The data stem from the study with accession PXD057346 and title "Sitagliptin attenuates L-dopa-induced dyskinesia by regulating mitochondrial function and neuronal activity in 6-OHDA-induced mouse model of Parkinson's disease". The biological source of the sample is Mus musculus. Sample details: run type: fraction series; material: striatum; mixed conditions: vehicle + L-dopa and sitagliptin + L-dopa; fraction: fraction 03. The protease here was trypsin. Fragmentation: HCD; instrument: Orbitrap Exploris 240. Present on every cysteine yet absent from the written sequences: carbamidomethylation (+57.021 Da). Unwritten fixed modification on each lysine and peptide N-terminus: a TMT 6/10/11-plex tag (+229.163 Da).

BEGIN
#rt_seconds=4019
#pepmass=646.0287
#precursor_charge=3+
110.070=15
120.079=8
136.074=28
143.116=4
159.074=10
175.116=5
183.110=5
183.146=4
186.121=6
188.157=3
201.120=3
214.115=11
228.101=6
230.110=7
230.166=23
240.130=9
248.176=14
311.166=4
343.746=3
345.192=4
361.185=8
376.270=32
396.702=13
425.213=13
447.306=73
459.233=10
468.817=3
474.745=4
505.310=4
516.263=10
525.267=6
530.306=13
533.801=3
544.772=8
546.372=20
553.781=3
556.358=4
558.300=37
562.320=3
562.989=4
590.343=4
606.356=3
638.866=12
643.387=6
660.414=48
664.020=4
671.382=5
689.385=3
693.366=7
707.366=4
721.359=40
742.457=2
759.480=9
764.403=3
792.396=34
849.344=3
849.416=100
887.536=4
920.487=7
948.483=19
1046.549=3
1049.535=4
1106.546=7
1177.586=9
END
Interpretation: DNVYAGVTGAVNVAK
ID confidence: near certain, 99%
Chemical formula: C80[13C]8H144N20[15N]2O26
Calculated mass: 1935.0831 Da
Error: -9.7 ppm
Explained intensity: 74%
Taxon: Mus musculus
Ions assigned:
- immonium Y, 136.074
- internal TG, 159.074
- internal VT-H2O, 183.110
- internal NV-CO, 186.121
- internal VT, 201.120
- internal NV, 214.115
- internal TGA, 230.110
- whole tag, 230.166
- b1, 345.192
- y1, 376.270
- y2, 447.306
- b2, 459.233
- a3, 530.306
- y3, 546.372
- b3, 558.300
- y4-NH3, 643.387
- y4, 660.414
- a4, 693.366
- b4, 721.359
- y5-NH3, 742.457
- y5, 759.480
- a5, 764.403
- b5, 792.396
- b6, 849.416
- y7, 887.536
- a7, 920.487
- b7, 948.483
- b8, 1049.535
- b9, 1106.546
- b10, 1177.586